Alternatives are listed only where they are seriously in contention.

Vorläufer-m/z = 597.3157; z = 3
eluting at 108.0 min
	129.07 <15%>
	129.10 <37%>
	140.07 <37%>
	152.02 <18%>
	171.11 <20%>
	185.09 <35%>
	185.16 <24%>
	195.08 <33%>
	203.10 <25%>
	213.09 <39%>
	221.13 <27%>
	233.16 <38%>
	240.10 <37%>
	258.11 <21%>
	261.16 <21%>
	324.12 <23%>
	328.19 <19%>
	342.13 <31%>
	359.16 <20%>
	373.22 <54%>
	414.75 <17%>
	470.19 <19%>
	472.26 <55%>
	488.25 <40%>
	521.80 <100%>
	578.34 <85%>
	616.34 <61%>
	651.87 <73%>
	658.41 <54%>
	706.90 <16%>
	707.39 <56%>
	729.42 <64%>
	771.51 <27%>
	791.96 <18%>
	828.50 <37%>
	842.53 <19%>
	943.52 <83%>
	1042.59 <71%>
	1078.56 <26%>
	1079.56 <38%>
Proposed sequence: ETEQFIVDVLKDTPR 99%
Chemical formula: C79H128N20O27
Monoisotopic mass: 1788.9258 Da
Matched intensity: 71%
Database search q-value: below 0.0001
Protein's organism: Bacillus atrophaeus
Neutral mass: 1788.925 Da
Assigned peaks: 203.10: a2 | 213.09: b2-H2O | 233.16: int. FI-CO | 240.10: int. EQ-H2O | 258.11: int. EQ | 261.16: int. FI | 328.19: int. IVD | 342.13: b3-H2O | 359.16: int. TEQ | 373.22: y3 | 414.75: y7++ | 470.19: b4-H2O | 472.26: y8++ | 488.25: y4 | 521.80: y9++ | 578.34: y10++ | 616.34: y5 | 651.87: y11++ | 706.90: y12-H2O++ | 707.39: y12-NH3++ | 729.42: y6 | 828.50: y7 | 943.52: y8 | 1042.59: y9

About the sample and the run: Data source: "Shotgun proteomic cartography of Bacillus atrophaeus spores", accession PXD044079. The sample material stems from Bacillus atrophaeus ATCC 9372. Sample details: strain: ATCC 9372; material: spores; extract: SDS-PAGE single band, trypsin digest. Digestion was done with trypsin. Spectrometer: Q Exactive HF.